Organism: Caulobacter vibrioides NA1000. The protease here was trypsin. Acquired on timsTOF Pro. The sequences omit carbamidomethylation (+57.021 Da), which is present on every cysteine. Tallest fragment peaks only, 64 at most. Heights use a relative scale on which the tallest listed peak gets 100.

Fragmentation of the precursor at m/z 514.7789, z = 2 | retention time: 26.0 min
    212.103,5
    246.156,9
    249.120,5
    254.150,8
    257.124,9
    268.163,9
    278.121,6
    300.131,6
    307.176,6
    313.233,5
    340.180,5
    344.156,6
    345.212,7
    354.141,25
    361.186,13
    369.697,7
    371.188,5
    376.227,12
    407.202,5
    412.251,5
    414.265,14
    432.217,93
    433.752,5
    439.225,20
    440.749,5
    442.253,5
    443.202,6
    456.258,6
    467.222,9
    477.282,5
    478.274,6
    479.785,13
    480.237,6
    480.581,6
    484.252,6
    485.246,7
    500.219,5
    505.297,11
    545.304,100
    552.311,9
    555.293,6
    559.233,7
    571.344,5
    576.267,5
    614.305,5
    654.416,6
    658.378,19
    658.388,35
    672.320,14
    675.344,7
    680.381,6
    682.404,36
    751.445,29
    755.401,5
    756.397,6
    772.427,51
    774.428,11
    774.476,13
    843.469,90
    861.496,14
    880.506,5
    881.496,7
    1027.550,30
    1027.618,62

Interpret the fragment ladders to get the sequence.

The 2+ precursor at m/z 514.7789 corresponds to a neutral mass of 1027.543 Da.

y series | from C-terminus | start H2O + H+ (19.018):
y2 246.156: +227.138 = maybe A + R, or L/I + N, or Q + V; order not shown
y3 361.186: +115.030 = D
y4 432.217: +71.031 = A
y5 545.304: +113.087 = L/I
y6 658.388: +113.084 = L/I
y7 772.427: +114.039 = N
y8 843.469: +71.042 = A
How far from the last y ion to MH+? 185.08 = maybe A + N, or G + Q; order not shown

b series, N-terminal end first, starting from the mass of a proton (1.007):
b 257.124: +256.117 = a mass that would fit Q + Q
b 484.252: +227.128 = maybe A + R, or L/I + N, or Q + V; order not shown

Together the steps give <gap 185.08>ANLLAD<gap 227.138>, with each open stretch written as its mass. L is written for L/I.

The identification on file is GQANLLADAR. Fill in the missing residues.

185.08 Da is GQ, whose residues add up to 185.080.
227.138 Da is AR, whose residues add up to 227.138.
The peptide's calculated mass is 1027.541 Da.

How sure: very strong
Fragment ions: y2 246.156; b3 257.124; y3-NH3 344.156; b4-NH3 354.141; y3 361.186; y4 432.217; a5 456.258; b5-NH3 467.222; b5 484.252; y5 545.304; y6 658.388; y7-NH3 755.401; y7 772.427; y8 843.469